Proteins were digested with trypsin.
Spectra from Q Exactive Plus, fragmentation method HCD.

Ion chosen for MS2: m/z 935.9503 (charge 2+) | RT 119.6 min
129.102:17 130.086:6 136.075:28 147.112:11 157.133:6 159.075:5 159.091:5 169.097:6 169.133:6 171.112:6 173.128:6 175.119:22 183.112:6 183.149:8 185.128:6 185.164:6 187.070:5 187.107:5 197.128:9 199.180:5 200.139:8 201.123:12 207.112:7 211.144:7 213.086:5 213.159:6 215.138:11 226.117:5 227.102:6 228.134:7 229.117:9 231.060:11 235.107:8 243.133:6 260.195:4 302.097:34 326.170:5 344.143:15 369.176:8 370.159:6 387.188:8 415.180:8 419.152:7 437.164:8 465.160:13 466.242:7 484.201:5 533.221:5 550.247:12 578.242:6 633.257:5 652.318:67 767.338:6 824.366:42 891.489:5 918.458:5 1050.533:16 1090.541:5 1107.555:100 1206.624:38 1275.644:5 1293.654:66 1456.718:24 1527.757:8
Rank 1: LN[+0.9840]DAYSVGLLGDWGSFR (confidence 95%)
Precursor error: -2.0 ppm | Backbone bonds with an ion: 12 of 16 | Residues the ladder does not order: L1-N2, G14-F16
Explained peaks: 1107.555: y10, 652.318: y5, 1293.654: y12, 824.366: y7, 1206.624: y11, 302.097: internal-N[+0.9840]DA, 136.075: immonium Y, 1456.718: y13, 175.119: y1, 1050.533: y9, 344.143: b3, 465.160: internal-N[+0.9840]DAY, 201.123: a2, 550.247: a5, 231.060: internal-N[+0.9840]D, 229.117: b2, 235.107: internal-AY, 1527.757: y14, 437.164: internal-DAYS, 415.180: b4, 387.188: a4, 207.112: internal-AY-CO, 466.242: y4, 578.242: b5, 171.112: internal-GL, 767.338: y6, 169.097: internal-SV-H2O, 159.075: internal-DA-CO, 187.070: internal-DA, 187.107: internal-SV, 1275.644: y12-H2O, 159.091: immonium W